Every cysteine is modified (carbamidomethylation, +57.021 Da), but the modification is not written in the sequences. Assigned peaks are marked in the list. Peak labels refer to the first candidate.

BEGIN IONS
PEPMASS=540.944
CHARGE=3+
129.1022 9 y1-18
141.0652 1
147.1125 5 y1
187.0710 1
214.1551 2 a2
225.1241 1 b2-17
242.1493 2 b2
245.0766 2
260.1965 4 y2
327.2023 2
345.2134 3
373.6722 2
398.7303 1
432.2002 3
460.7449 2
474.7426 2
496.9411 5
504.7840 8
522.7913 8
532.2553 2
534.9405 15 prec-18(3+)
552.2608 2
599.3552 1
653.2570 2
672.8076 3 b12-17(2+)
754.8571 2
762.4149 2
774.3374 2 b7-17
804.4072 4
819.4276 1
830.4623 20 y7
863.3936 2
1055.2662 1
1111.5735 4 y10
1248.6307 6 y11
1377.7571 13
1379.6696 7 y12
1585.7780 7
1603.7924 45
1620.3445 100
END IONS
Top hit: QLMHSGHPSEKEIK, probability 0.90
PTMs: none; Chemical formula: C69H113N21O22S; Explained intensity: 26%; Bond coverage: 6 of 13; From protein: Spectrin beta chain, non-erythrocytic 1 (SPTBN1, Q01082); Species: Homo sapiens

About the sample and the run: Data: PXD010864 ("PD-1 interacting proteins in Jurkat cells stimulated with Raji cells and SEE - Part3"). Source organism: Homo sapiens. Affinity purification-mass spectrometry of Twin-Strep-tagged PD-1 expressed in Jurkat T cells to define the PD-1 interactome after contact with Raji B cells, with or without PD-L1 and the superantigen SEE. Cells were lysed before or 2 and 5 min after contact, with untagged PD-1 Jurkat cells as specificity controls, in three biological replicates. The runs here are peak lists from data-dependent runs used for spectral library building. The sample was digested using trypsin. Analysis was carried out on Orbitrap Fusion Lumos. Note that fragments of known charge are reported as if singly charged.